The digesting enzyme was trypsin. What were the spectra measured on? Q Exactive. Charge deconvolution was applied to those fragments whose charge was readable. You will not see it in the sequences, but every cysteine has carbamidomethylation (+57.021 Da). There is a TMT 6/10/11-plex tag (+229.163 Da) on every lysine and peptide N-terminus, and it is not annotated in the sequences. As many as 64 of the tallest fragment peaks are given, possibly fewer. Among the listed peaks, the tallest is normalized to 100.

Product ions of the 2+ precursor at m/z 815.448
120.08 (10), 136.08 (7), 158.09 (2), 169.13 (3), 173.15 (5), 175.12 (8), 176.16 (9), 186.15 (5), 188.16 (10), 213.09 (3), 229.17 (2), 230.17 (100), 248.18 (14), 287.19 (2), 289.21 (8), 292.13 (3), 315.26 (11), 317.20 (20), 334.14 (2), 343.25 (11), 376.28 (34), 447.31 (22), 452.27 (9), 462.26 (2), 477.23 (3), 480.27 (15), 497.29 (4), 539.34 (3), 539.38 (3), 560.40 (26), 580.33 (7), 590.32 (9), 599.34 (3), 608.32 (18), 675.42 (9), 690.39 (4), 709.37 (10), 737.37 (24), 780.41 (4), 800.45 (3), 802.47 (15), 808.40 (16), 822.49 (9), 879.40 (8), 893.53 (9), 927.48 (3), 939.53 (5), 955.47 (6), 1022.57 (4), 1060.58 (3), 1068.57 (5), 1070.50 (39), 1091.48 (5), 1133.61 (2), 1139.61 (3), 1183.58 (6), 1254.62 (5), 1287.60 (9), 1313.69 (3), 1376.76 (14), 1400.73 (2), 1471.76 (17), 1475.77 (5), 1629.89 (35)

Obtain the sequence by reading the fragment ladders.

The uncharged mass of the precursor at m/z 815.448 (2+) is 1628.881 Da.

The y-ion series, read from the C-terminus, with a start of 19.018 (water plus a proton):
y1 376.28: +357.26 = K(+229.16)
y2 447.31: +71.03 = A
y3 560.40: +113.09 = L/I
y4 675.42: +115.02 = D
y5 822.49: +147.07 = F
y6 893.53: +71.04 = A
y7 1022.57: +129.04 = E
y9 1313.69: +291.12 = a gap (could be Q + Y, in either order)
Intact peptide (MH+) less the final y ion: 316.20 = S with the terminal +229.16

Reading from the N-terminal end, the b series starts at a proton (1.007):
b1 317.20: +316.19 = S with the terminal +229.16
b2 480.27: +163.07 = Y
b3 608.32: +128.05 = Q
b4 737.37: +129.05 = E
b5 808.40: +71.03 = A
b6 955.47: +147.07 = F
b7 1070.50: +115.03 = D
b8 1183.58: +113.08 = L/I
b9 1254.62: +71.04 = A
Step from the last b ion to MH+ less water: 357.26 = K(+229.16)

Match: SYQEAFDIAK, calculated mass 1628.882 Da. Telling L from I takes more than these masses.

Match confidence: 99%
Labelled peaks:
  120.08 imm. F
  136.08 imm. Y
  230.17 tag ion
  289.21 a1
  292.13 internal-YQ
  317.20 b1
  334.14 internal-AFD
  376.28 y1
  447.31 y2
  452.27 a2
  462.26 b2-18
  480.27 b2
  560.40 y3
  580.33 a3
  590.32 b3-18
  608.32 b3
  675.42 y4
  709.37 a4
  737.37 b4
  780.41 a5
  808.40 b5
  822.49 y5
  893.53 y6
  927.48 a6
  955.47 b6
  1022.57 y7
  1070.50 b7
  1133.61 y8-17
  1183.58 b8
  1254.62 b9
  1313.69 y9
  1629.89 prec